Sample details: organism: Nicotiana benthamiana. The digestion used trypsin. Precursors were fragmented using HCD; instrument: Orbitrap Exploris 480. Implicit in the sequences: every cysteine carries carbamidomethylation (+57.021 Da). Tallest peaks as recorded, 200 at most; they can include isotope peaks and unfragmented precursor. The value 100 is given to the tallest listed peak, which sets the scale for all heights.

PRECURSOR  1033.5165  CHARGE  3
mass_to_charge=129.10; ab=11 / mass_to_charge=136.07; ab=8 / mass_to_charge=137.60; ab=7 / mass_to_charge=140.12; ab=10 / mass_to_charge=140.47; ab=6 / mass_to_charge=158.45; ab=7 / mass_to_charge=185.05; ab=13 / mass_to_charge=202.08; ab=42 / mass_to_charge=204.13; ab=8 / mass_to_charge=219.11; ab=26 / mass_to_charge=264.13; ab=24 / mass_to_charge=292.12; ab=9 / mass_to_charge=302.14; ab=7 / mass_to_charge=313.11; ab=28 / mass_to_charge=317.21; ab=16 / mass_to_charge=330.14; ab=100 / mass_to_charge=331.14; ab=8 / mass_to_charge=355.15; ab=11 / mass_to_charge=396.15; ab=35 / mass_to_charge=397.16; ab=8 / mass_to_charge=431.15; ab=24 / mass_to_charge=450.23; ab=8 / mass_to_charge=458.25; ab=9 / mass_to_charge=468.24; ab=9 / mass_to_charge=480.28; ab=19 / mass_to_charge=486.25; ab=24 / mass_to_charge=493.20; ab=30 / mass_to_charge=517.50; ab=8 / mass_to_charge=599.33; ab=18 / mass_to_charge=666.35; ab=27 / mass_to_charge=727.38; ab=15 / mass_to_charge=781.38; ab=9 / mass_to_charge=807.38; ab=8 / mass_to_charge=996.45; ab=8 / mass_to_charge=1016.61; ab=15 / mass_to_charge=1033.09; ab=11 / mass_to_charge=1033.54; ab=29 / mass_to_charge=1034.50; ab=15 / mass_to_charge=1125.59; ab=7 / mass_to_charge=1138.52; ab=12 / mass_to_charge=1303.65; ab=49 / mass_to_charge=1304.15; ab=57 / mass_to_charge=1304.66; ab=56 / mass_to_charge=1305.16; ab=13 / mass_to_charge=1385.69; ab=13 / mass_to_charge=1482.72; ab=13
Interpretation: SNQYPSTSLIQIEGVNTKEEVDWYLGK 90%
Mods: none
Molecular formula: C138H212N34O47
Mass error: +1.1 ppm
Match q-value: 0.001
Identified fragments:
204.13,y2+
317.21,y3+
480.28,y4+
666.35,y5+
781.38,y6+
1138.52,y9+
1303.65,y23++
202.08,b2+
330.14,b3+
493.20,b4+
129.10,y1-H2O+
185.05,b2-NH3+
313.11,b3-NH3+
302.14,a3+
264.13,int(QY-CO)
292.12,int(QY)
486.25,int(KEEV)
599.33,int(PSTSLI)
136.07,immonium Y
331.14,b3+ isotope
1304.15,y23++ isotope
1304.66,y23++ 2nd isotope
1305.16,y23++ 3rd isotope